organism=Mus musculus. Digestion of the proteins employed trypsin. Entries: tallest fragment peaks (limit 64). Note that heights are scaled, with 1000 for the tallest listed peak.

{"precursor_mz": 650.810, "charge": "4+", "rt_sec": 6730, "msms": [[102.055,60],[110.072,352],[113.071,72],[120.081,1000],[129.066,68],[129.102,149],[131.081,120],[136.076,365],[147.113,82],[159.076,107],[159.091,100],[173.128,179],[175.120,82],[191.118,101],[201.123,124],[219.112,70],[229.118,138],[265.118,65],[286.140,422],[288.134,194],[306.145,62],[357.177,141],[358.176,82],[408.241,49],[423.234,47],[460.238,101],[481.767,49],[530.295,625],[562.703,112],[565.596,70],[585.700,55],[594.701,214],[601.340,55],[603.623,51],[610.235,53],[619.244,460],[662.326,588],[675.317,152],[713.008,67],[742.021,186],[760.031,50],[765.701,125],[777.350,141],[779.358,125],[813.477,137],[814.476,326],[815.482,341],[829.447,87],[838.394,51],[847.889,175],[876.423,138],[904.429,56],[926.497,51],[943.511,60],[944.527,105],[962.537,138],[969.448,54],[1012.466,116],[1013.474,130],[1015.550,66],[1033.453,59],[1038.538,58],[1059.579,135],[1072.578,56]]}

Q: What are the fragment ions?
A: 102.055: imm E; 110.072: imm H; 120.081: imm F; 131.081: a2; 159.076: b2; 173.128: int(SL-CO); 175.120: y1; 191.118: int(FA-CO); 201.123: int(SL); 219.112: int(FA); 288.134: b3-H2O; 306.145: b3; 565.596: y13(3+); 662.326: y5; 675.317: y16(3+); 713.008: y17(3+); 742.021: y18(3+); 765.701: y19(3+); 777.350: y6; 779.358: y12(2+); 847.889: y13(2+); 876.423: y7; 904.429: y14(2+); 1012.466: y16(2+); 1013.474: y8

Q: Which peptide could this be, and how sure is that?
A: GTFASLSELHC(+57.02)DRLHVDPENFR (prob. 0.99)